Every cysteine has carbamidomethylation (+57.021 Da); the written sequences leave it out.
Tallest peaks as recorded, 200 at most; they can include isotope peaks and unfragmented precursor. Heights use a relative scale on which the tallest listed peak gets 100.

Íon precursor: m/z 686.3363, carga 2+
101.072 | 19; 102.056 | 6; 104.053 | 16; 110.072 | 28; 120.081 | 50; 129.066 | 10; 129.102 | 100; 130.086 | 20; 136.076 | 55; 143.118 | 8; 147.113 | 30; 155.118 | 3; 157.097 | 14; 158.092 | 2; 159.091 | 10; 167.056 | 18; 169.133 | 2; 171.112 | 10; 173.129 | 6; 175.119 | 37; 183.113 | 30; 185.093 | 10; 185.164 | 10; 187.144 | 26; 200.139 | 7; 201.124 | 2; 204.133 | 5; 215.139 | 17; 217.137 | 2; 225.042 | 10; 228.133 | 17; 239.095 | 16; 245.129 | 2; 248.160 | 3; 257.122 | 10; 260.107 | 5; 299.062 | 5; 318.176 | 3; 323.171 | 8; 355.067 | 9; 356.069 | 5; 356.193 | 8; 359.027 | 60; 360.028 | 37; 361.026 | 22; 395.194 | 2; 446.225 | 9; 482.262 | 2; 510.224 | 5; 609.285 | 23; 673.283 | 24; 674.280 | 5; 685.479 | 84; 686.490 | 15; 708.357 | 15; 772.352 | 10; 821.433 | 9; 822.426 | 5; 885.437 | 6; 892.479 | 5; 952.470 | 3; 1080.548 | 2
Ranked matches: {"GAVGAMLVYDM(ox)TK": "99%"}
Precursor error: +0.5 ppm
Intensity explained: 39%
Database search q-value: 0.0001
Measured neutral mass: 1370.658 Da
Order not shown by the fragments: G1-A2, G4-A5
Peak assignments:
  129.102 y1-18
  136.076 immonium Y
  147.113 y1
  673.283 y5
  609.285 y5-64
  130.086 y1-17
  101.072 a2
  228.133 b3
  104.053 immonium M
  708.357 y6-64
  129.066 b2
  772.352 y6
  446.225 y4-64
  356.193 b5
  200.139 a3
  885.437 y7
  260.107 internal-GAM
  674.280 y5+i
  510.224 y4
  248.160 y2
  395.194 y3

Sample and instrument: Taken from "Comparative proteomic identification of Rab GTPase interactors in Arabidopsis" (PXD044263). The sample was prepared from Arabidopsis thaliana. Recorded for this sample: strain: Col-0; material: roots; treatment: naphthyl acetic acid; dose: 5 µM; time: 3 days after treatment (17 days growth); medium: 0.3x Murashige and Skoog, 1% sucrose, liquid; extract: anti-GFP co-immunoprecipitation of crosslinked microsomes. Digested with trypsin. The mass spectrometer used for acquisition was Q Exactive.